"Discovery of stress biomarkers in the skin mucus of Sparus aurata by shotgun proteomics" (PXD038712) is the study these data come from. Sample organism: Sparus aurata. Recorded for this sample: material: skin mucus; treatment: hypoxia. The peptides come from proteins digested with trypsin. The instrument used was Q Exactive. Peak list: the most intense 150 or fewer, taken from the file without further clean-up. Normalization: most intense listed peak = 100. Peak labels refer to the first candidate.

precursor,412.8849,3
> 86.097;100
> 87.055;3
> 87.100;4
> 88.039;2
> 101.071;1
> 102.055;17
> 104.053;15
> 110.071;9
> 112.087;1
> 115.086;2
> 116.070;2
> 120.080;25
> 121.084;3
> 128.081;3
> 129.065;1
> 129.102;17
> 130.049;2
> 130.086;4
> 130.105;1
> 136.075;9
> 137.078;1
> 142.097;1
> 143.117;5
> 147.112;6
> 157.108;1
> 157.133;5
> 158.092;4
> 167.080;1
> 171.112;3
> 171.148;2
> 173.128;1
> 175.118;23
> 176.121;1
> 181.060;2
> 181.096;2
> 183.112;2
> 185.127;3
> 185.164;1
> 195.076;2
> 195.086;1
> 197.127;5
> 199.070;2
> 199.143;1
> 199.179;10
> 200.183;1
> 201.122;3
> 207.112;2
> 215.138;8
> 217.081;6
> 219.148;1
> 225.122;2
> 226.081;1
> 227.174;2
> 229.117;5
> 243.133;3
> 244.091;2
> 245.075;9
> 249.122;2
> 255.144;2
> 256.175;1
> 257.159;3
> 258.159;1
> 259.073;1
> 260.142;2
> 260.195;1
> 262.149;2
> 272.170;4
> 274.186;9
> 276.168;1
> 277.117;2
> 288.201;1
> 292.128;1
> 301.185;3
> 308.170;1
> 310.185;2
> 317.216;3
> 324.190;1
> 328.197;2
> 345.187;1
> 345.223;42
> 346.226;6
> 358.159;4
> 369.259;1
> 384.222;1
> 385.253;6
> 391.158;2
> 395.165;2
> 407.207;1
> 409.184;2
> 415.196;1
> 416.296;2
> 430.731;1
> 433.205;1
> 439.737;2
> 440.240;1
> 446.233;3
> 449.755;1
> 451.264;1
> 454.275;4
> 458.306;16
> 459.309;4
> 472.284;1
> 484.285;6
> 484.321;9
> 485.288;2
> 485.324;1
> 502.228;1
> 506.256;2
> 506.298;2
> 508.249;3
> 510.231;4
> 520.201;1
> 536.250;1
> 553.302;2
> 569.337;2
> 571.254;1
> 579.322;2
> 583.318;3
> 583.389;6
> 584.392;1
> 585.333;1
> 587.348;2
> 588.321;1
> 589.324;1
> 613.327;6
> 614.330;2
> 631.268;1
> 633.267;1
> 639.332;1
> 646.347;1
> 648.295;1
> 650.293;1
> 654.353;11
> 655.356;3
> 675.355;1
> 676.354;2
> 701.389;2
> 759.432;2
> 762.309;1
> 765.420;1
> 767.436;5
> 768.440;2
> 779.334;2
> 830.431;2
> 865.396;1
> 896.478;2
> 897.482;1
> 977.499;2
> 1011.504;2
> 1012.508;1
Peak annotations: 175.118 = y1 +R, 274.186 = y2 +V, 345.223 = y3 +A, 458.306 = y4 +L, 587.348 = y5 +E, 701.389 = y6 +N, 830.431 = y7 +E, 977.499 = y8 +F, 553.302 = y9^2 +K, 260.142 = b2 +MK, 407.207 = b3 +F, 536.250 = b4 +E, 650.293 = b5 +N, 779.334 = b6 +E, 157.108 = y1-18, 158.092 = y1-17, 256.175 = y2-18, 257.159 = y2-17, 328.197 = y3-17, 569.337 = y5-18, 633.267 = b5-17, 762.309 = b6-17, 143.117 = internal-AV-28, 157.133 = internal-LA-28, 171.112 = internal-AV, 185.127 = internal-LA, 215.138 = internal-EL-28, 225.122 = internal-EL-18, 226.081 = internal-EN-18, 243.133 = internal-EL, 244.091 = internal-EN, 249.122 = internal-FE-28, 276.168 = internal-KF, 277.117 = internal-FE, 391.158 = internal-FEN, 520.201 = internal-FENE, 86.097 = imm L/I, 87.055 = imm N, 102.055 = imm E, 104.053 = imm M, 112.087 = imm R-17, 120.080 = imm F, 87.100 = imm L/I iso1, 121.084 = imm F iso1, 176.121 = y1 iso1, 346.226 = y3 iso1, 459.309 = y4 iso1
Potential peptides:
1. MKFENELAVR | almost certain
Molecular formula: C54H89N15O16S; Theoretical neutral mass: 1235.6332 Da; Precursor error: -0.3 ppm; Cleavages seen: 9 of 9; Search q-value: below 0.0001; Protein: Keratin 97 (LOC115578798, A0A671TRP5); Position in protein: 154-163; Species: Sparus aurata; Observed mass: 1235.633 Da
Probably co-isolated: ILDEIAEHGIK (3+), giving 147.112 = y1, 227.174 = b2, 260.195 = y2, 317.216 = y3, 454.275 = y4, 583.318 = y5, 654.353 = y6, 767.436 = y7, 896.478 = y8, 1011.504 = y9